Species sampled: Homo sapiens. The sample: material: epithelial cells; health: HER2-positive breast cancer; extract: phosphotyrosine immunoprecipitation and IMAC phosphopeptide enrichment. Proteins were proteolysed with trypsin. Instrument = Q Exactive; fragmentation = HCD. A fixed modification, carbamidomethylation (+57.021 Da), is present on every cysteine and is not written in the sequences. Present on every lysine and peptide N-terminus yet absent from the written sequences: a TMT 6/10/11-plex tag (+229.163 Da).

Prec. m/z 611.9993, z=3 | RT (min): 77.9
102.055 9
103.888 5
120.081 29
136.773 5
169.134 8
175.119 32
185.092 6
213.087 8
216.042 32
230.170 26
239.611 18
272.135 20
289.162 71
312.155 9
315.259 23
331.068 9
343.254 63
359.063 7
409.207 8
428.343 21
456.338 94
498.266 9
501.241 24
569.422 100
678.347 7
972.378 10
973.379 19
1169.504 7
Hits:
1. LIIPPVDY[Phospho]LPDNR (very high)
Mods: phosphorylation on Y8; Chemical formula: C79[13C]4H134N18[15N]O25P; Precursor error: +6.6 ppm; Intensity explained: 83%; Cleavages seen: 7 of 12; Protein: USP6 N-terminal-like protein (USP6NL, Q92738); Protein's organism: Homo sapiens
Peak identities: [(175.119, "y1"), (185.092, "internal PD-28"), (213.087, "internal PD"), (216.042, "imm(Y(ph))"), (230.170, "cleaved tag"), (272.135, "y2-17"), (289.162, "y2"), (312.155, "internal PVD"), (315.259, "a1"), (331.068, "internal DY[Phospho]-28"), (343.254, "b1"), (359.063, "internal DY[Phospho]"), (409.207, "internal PPVD"), (428.343, "a2"), (456.338, "b2"), (501.241, "y4"), (569.422, "b3"), (972.378, "y7")]